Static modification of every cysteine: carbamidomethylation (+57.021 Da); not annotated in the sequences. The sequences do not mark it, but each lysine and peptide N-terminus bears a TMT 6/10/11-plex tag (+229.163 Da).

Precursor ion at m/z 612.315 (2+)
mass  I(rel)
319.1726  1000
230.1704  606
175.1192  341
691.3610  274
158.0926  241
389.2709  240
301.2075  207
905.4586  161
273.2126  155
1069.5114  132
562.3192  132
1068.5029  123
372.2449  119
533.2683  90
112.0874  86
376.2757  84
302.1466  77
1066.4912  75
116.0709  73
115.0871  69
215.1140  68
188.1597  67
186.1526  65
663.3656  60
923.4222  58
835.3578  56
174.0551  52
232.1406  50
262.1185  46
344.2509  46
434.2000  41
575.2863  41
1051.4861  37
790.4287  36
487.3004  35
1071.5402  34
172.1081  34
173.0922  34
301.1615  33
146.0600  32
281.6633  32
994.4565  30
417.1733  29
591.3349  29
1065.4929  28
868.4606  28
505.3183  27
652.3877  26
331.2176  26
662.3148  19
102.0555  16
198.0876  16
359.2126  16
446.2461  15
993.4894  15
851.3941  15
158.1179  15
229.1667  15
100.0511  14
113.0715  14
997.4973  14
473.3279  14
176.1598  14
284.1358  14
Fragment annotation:
102.0555  imm E
112.0874  imm R-NH3
158.0926  y1-NH3
175.1192  y1
215.1140  y2-NH3
230.1704  tag ion
232.1406  y2
262.1185  int(AW(kyn))
273.2126  a1
301.1615  y3-H2O
301.2075  b1
302.1466  y3-NH3
319.1726  y3
344.2509  a2
372.2449  b2
417.1733  y4-NH3
434.2000  y4
533.2683  y5
562.3192  b3
662.3148  y6
663.3656  a4
691.3610  b4
790.4287  b5
835.3578  y7-NH3
905.4586  b6
923.4222  y8
Interpretation: AAW(kyn)EVDSGR
Estimated probability: 90%
Monoisotopic mass: 1222.6145 Da; Share of listed intensity explained: 71%; Cleavages seen: 8 of 8; Protein: Medium-chain specific acyl-CoA dehydrogenase, mitochondrial (Acadm, P45952); Measured neutral mass: 1222.615 Da

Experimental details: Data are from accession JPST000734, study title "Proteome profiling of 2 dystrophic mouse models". The sample is from Mus musculus. Conditions of this sample: strain: C57BL/6 background; material: tibialis anterior muscle; health: mixed: healthy and Duchenne muscular dystrophy models; time: 80 weeks of age; multiplexed genotypes: wild type, mdx, mdx52 (3 mice each); fraction: IEF fraction 35. Protein digestion was performed with trypsin. Acquired on Q Exactive with HCD.